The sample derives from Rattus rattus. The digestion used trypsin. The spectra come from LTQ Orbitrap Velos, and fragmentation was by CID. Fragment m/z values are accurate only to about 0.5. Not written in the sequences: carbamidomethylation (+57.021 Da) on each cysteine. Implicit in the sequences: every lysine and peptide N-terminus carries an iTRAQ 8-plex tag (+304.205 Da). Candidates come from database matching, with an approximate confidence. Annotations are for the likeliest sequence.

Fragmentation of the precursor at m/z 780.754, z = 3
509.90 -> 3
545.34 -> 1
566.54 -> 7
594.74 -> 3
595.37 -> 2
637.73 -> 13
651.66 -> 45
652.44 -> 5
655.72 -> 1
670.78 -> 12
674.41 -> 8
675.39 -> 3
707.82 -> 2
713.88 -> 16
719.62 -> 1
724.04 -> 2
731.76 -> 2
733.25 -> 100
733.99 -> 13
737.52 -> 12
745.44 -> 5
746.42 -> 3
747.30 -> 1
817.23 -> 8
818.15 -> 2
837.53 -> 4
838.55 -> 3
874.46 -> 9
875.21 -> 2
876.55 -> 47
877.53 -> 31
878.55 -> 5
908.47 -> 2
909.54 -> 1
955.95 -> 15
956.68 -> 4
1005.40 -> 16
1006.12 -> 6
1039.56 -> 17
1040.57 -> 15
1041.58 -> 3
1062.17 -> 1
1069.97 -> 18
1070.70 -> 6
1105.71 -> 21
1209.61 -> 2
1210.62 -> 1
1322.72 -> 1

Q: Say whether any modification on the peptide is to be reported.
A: No.

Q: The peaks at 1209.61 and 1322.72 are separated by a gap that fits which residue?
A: Observed difference: 113.11. Matching residue: leucine or isoleucine (L/I). Residue mass: 113.08.

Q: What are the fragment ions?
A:
mz,ion
509.90,b7^2+
566.54,b8^2+
594.74,b9^2+
651.66,b10^2+
733.25,b11^2+
745.44,y14-H2O^2+
817.23,b13^2+
874.46,b14^2+
876.55,y8
877.53,y8 isotope
955.95,b15^2+
1005.40,b16^2+
1039.56,y9
1069.97,b17^2+
1209.61,y11
1210.62,y11 isotope
1322.72,y12

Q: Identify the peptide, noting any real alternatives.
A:
1) GRLDSGQLGLYPANYVEAI	99%

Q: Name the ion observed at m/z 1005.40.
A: The peak at m/z 1005.40 is assigned to b16^2+, which represents the first 16 residues (GRLDSGQLGLYPANYV), charge 2+.

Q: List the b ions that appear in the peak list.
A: b7, b8, b9, b10, b11, b13, b14, b15, b16 and b17.

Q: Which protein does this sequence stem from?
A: Protein kinase C and casein kinase substrate in neurons protein 1 (Pacsin1, Q9Z0W5, Rattus norvegicus), residues 423 to 441.

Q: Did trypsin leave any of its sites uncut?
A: 1, on the C-terminal side of R2.